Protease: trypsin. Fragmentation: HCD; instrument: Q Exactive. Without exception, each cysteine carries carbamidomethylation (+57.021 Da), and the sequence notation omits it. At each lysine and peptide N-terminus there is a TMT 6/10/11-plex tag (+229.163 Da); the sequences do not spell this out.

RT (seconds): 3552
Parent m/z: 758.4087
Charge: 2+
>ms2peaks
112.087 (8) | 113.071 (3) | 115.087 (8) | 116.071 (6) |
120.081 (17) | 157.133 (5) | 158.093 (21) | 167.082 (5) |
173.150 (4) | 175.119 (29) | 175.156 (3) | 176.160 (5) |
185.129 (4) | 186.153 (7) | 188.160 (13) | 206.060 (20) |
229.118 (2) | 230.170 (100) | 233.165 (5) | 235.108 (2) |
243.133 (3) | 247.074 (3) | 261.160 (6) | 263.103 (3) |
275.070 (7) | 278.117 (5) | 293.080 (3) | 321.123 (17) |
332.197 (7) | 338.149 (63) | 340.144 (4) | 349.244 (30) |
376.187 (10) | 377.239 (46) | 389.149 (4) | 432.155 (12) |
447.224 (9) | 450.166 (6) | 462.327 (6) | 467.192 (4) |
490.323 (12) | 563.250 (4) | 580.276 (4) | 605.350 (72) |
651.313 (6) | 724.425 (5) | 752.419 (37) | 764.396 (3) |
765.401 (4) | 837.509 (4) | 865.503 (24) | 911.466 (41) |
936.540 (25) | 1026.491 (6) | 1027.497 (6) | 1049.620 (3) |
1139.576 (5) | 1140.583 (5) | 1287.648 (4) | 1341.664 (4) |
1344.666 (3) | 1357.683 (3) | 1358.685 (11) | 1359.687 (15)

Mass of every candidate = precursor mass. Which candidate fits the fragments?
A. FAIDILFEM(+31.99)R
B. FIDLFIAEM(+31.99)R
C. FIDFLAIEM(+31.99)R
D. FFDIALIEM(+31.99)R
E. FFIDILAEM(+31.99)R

FIDFLAIEM(+31.99)R, option C.

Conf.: fairly confident, 90%
Peak annotations:
175.12	y1
338.15	y2
467.19	y3
580.28	y4
651.31	y5
764.40	y6
911.47	y7
1026.49	y8
1139.58	y9
377.24	b1
490.32	b2
605.35	b3
752.42	b4
865.50	b5
936.54	b6
1049.62	b7
158.09	y1-NH3
321.12	y2-NH3
450.17	y3-NH3
563.25	y4-NH3
349.24	a1
462.33	a2
724.43	a4
837.51	a5
157.13	internal LA-CO
185.13	internal LA
229.12	internal ID
233.17	internal FL-CO
235.11	internal DF-CO
243.13	internal IE
261.16	internal FL
263.10	internal DF
275.07	internal EM(+31.99)-H2O
293.08	internal EM(+31.99)
332.20	internal FLA
376.19	internal IDF
447.22	internal DFLA
112.09	imm(R-NH3)
120.08	imm(F)
230.17	cleaved tag
1027.50	y8 iso1
1140.58	y9 iso1